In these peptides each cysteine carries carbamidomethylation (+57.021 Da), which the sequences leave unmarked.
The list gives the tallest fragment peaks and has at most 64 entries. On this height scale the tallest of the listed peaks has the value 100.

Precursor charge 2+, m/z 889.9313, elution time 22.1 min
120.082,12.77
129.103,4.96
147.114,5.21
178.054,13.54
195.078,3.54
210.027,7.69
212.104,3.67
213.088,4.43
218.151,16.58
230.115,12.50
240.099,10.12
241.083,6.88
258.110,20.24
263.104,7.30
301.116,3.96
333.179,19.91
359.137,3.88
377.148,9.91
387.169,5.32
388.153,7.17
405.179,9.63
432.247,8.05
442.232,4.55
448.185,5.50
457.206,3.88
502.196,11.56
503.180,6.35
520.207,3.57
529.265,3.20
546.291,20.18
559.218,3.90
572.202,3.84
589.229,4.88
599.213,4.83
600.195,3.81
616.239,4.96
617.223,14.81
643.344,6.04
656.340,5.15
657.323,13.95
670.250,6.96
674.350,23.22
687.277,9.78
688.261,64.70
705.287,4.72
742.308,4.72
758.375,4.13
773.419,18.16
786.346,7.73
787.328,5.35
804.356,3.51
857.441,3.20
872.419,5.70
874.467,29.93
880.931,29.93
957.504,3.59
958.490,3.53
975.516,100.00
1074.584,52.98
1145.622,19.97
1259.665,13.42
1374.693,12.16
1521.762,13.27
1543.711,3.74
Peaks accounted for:
- 147.114: y1
- 218.151: y2
- 333.179: y3
- 432.247: y4
- 546.291: y5
- 674.350: y6
- 773.419: y7
- 874.467: y8
- 975.516: y9
- 1074.584: y10
- 1145.622: y11
- 1259.665: y12
- 1374.693: y13
- 1521.762: y14
- 258.110: b2
- 405.179: b3
- 520.207: b4
- 705.287: b6
- 804.356: b7
- 129.103: y1-H2O
- 529.265: y5-NH3
- 656.340: y6-H2O
- 657.323: y6-NH3
- 857.441: y8-NH3
- 957.504: y9-H2O
- 958.490: y9-NH3
- 240.099: b2-H2O
- 241.083: b2-NH3
- 387.169: b3-H2O
- 388.153: b3-NH3
- 502.196: b4-H2O
- 503.180: b4-NH3
- 616.239: b5-H2O
- 617.223: b5-NH3
- 687.277: b6-H2O
- 688.261: b6-NH3
- 786.346: b7-H2O
- 787.328: b7-NH3
- 1543.711: b14-H2O
- 230.115: a2
- 880.931: prec-H2O++
- 263.104: int(FD)
- 301.116: int(DNA)
- 377.148: int(FDN)
- 448.185: int(FDNA)
- 457.206: int(QNVD)
- 120.082: imm F
Potential peptides:
1) QEFDNAVTTVQNVDAK (0.99)
Modifications: none; Precursor error: -0.1 ppm; Backbone bonds with an ion: 14 of 15; Protein match: Similar to ResB-like c-type cytochrome synthesis protein (resB, Q1PZJ2); Taxon: Kuenenia stuttgartiensis; Neutral mass: 1777.848 Da

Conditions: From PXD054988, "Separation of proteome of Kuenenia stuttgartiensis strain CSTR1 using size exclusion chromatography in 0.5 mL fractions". Organism: Candidatus Kuenenia stuttgartensis. Conditions of this sample: run type: fraction series; strain: CSTR1; material: cell extract; extract: size exclusion fraction F3 (0.5 mL); fraction: F3. enzyme=trypsin. Instrument = Orbitrap Fusion; fragmentation = HCD.